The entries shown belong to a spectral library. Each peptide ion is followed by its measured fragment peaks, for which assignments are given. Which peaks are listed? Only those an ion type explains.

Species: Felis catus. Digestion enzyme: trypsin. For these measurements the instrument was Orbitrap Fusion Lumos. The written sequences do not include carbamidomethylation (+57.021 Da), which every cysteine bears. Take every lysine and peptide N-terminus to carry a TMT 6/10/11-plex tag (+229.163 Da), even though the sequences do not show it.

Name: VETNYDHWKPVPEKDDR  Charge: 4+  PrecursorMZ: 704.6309
110.071 24 = Imm-H
159.091 8 = Imm-W
175.119 52 = y1+
230.170 63 = whole tag
290.146 89 = y2+
329.239 10 = b1+
381.719 8 = y4++
458.281 13 = b2+
494.766 11 = y6++
544.624 10 = b9+++
544.764 17 = b7++
544.958 20 = b9+++ isotope
559.329 8 = b3+
592.827 21 = y8++
622.352 59 = y11+++
622.687 100 = y11+++ isotope
673.370 17 = b4+
699.388 11 = int. PEKD
700.379 38 = parent-NH3++++
700.627 23 = parent-NH3++++ isotope
771.454 10 = y9++
771.957 16 = y9++ isotope
814.414 11 = int. PEKDD
816.432 21 = b9++
816.933 35 = b9++ isotope
836.434 10 = b5+
842.791 9 = b15+++
864.495 7 = y10++
881.124 23 = b16+++
881.463 69 = b16+++ isotope
895.507 14 = int. PVPEKD
951.460 99 = b6+
988.525 20 = y6+
1088.515 15 = b7+
1184.643 25 = y8+
Confidence: very strong